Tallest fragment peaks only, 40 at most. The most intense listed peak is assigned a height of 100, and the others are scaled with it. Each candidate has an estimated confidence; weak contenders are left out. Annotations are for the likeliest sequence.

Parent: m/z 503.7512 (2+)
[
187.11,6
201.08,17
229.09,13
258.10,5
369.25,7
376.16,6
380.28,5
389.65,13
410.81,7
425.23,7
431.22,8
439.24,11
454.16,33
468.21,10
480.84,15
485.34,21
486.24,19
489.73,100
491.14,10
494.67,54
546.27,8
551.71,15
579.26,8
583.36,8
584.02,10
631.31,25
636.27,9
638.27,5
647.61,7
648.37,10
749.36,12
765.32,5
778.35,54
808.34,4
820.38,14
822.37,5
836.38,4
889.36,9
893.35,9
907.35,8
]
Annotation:
201.08: a2
229.09: b2
369.25: y3
376.16: b3
389.65: y6 2+
491.14: b4
494.67: parent-H2O 2+
631.31: y5
638.27: b5
778.35: y6
808.34: b7-H2O
Best candidate: DLFDFSTR(+6)
Estimated confidence: very likely, 95%
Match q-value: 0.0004 | Protein: WD repeat-containing protein 18 (WDR18, Q9BV38) | Residues: 418-425 | Order not shown by the fragments: D1-L2, S6-R8

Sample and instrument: Species sampled: Homo sapiens. Experimental condition: strain: 293T; material: cell lysate; extract: streptavidin affinity purification. Digested with trypsin. Source instrument: LTQ Orbitrap Velos. Fragment m/z values are accurate only to about 0.5.